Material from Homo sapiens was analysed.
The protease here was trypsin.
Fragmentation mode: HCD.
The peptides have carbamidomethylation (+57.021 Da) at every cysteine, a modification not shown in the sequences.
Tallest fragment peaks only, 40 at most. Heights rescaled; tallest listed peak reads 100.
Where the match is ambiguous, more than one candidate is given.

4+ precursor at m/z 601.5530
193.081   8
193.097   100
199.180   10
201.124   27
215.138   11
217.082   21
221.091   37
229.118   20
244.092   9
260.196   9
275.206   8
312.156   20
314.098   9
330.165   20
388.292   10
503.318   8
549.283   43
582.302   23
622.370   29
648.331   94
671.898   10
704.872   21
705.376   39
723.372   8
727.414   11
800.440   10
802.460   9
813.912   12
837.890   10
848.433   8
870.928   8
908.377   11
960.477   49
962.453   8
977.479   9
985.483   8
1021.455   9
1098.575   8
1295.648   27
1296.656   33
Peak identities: 193.097 -> a2; 201.124 -> internal DL-CO; 215.138 -> internal LT; 217.082 -> internal TD; 221.091 -> b2; 229.118 -> internal DL; 275.206 -> y2; 312.156 -> internal LTD-H2O; 330.165 -> internal LTD; 388.292 -> y3; 503.318 -> y4; 549.283 -> y10²⁺; 648.331 -> y12²⁺; 704.872 -> y13²⁺; 813.912 -> y15²⁺; 870.928 -> y16²⁺; 1295.648 -> y12; 1296.656 -> y12+i
Possible sequences:
1) GYLTDLNSMIPTHGGDIN(deam)DIKK (90%)
Modified residues: deamidation on N18
Formula: C104H167N27O36S
Calculated mass: 2402.1788 Da
Error: +1.7 ppm
Matched intensity: 63%
Source protein: Pre-mRNA-processing factor 6 (PRPF6, O94906)
Taxon: Homo sapiens
Precursor neutral mass: 2402.183 Da